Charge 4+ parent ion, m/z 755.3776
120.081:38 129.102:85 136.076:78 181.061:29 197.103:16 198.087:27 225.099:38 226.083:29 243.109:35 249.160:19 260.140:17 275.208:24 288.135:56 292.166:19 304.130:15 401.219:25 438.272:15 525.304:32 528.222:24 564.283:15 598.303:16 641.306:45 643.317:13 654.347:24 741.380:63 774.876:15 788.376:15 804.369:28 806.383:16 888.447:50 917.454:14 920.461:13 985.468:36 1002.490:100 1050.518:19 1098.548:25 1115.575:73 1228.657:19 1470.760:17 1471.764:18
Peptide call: none found
Measured neutral mass: 3017.481 Da

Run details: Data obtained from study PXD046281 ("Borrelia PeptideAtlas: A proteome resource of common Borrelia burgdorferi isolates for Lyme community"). The sample originates from Borreliella burgdorferi. Conditions of this sample: run type: fraction series; strain: B31-5A4; extract: total proteome, high pH reversed-phase fractionation; fraction: fraction 7.